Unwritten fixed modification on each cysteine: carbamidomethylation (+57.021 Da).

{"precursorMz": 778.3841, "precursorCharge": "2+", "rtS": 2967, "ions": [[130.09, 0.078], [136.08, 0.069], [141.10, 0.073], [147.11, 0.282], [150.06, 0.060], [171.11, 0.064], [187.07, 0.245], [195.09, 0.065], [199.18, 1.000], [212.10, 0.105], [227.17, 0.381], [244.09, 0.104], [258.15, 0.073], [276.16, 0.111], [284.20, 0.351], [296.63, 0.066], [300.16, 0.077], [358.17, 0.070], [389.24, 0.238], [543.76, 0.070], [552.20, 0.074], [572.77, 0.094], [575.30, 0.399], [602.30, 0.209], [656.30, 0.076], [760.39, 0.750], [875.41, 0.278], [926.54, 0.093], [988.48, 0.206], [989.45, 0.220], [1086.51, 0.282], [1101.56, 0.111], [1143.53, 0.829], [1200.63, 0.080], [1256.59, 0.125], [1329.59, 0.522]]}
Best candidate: LLGEGPNDGQGELEK
ID confidence: confident, 99%
Lower-ranked matches: none
Molecular formula: C65H106N18O26 | Matched intensity: 82% | Bond coverage: 11 of 14 | From protein: Terpene cyclase/mutase family member (KK1_015842, A0A151T2R4) | Position in protein: 194-208 | Species: Cajanus cajan | Residues the ladder does not order: G9-Q10, G11-E12
Marked peaks: y1-NH3 at 130.09, y1 at 147.11, int(LG) at 171.11, int(GE) at 187.07, a2 at 199.18, int(PN) at 212.10, b2 at 227.17, int(GEG) at 244.09, y2-H2O at 258.15, y2 at 276.16, b3 at 284.20, int(LGE) at 300.16, y3 at 389.24, y10 2+ at 543.76, y5 at 575.30, y13-H2O 2+ at 656.30, y7 at 760.39, y8 at 875.41, y9 at 989.45, y10 at 1086.51, y11 at 1143.53, y13 at 1329.59

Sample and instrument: The sample was obtained from Cajanus cajan. Sample details: material: leaf. The sample was digested using trypsin. Spectra from Q Exactive HF.